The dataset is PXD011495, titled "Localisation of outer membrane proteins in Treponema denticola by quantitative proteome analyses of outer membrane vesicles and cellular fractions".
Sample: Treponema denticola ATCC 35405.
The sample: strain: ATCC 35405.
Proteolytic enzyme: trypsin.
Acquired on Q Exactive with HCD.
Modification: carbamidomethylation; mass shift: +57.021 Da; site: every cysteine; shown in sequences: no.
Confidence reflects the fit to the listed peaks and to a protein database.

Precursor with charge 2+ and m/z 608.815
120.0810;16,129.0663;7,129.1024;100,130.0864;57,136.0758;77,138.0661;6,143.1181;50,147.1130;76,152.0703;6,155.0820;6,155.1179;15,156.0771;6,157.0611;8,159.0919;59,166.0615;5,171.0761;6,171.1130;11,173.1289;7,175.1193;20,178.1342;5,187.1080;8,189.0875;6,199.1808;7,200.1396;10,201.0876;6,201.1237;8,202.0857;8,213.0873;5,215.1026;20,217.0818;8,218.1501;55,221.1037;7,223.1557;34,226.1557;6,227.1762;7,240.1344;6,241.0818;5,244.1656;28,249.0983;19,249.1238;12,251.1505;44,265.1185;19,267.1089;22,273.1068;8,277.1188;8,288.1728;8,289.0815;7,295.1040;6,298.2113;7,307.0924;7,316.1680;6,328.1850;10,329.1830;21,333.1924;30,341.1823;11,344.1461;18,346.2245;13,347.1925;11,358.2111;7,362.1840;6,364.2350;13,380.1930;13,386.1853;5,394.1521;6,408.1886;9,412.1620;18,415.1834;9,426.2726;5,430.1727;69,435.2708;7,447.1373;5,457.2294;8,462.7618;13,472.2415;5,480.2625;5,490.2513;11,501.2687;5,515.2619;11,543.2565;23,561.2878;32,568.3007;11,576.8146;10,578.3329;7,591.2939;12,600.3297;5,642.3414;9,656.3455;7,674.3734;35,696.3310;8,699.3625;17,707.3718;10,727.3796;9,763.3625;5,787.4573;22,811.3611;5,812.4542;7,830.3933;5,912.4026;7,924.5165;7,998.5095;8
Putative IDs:
1. YEHLIAE(me)EAK - 0.90
Elemental formula: C55H85N13O18 | Calculated mass: 1215.6136 Da | Share of listed intensity explained: 51% | Backbone bonds with an ion: 8 of 9 | Protein's organism: Treponema denticola | Order not shown by the fragments: Y1-E2
Ion assignments: {"129.1024": "y1-H2O", "130.0864": "y1-NH3", "136.0758": "imm Y", "147.1130": "y1", "200.1396": "y2-H2O", "201.1237": "y2-NH3", "218.1501": "y2", "265.1185": "a2", "298.2113": "int LIA", "328.1850": "int IAE(me)", "329.1830": "y3-H2O", "344.1461": "int AE(me)E", "347.1925": "y3", "362.1840": "int EHL-H2O", "364.2350": "int HLI", "380.1930": "int EHL", "412.1620": "b3-H2O", "415.1834": "int AE(me)EA", "430.1727": "b3", "435.2708": "int HLIA", "457.2294": "int IAE(me)E", "462.7618": "y8^2", "472.2415": "y4-H2O", "490.2513": "y4", "515.2619": "a4", "543.2565": "b4", "561.2878": "y5", "656.3455": "b5", "674.3734": "y6", "727.3796": "b6", "787.4573": "y7", "924.5165": "y8"}